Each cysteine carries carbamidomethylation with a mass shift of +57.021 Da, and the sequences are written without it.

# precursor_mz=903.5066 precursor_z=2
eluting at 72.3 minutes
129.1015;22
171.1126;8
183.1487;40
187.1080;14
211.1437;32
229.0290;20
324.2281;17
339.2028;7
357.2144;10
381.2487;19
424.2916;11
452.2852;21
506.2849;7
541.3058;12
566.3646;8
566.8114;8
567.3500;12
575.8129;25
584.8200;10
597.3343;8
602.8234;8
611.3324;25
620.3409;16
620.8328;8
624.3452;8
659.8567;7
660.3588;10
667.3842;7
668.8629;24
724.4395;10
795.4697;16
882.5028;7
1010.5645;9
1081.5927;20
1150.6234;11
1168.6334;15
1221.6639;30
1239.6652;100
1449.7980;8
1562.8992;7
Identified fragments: 187.1080 is y2 +AP; 357.2144 is y4 +LG; 567.3500 is y6 +PI; 566.3646 is b5; 724.4395 is b7 +SA; 795.4697 is b8 +A; 882.5028 is b9 +S; 1010.5645 is b10 +Q; 1081.5927 is b11 +A; 541.3058 is b11(2+); 1168.6334 is b12 +S; 584.8200 is b12(2+); 1239.6652 is b13 +A; 620.3409 is b13(2+); 668.8629 is b14(2+) +P; 1449.7980 is b15 +I; 1562.8992 is b16 +L; 339.2028 is y4-H2O; 1150.6234 is b12-H2O; 575.8129 is b12-H2O(2+); 1221.6639 is b13-H2O; 611.3324 is b13-H2O(2+); 659.8567 is b14-H2O(2+); 660.3588 is b14-NH3(2+); 171.1126 is LG internal; 183.1487 is PI-CO internal; 211.1437 is PI internal; 324.2281 is PIL internal; 381.2487 is PILG internal; 452.2852 is PILGA internal
Suggested sequence: KPVQISAASQASAPILGAP 0.99
Modifications: none | Formula: C80H136N22O25 | Calculated mass: 1805.0047 Da | Intensity explained: 84% | Bonds covered: 12 of 18 | Species: Homo sapiens | Precursor neutral mass: 1804.999 Da | Order taken from the database: K1-I5, S6-A7, A18-P19

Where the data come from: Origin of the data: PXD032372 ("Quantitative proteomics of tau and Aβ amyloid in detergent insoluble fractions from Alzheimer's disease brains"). The biological source of the sample is Homo sapiens. Sample conditions: material: frontal cortex; clinical group: Alzheimer's disease. Protein digestion was performed with Lys-N. Instrument: Orbitrap Eclipse, HCD.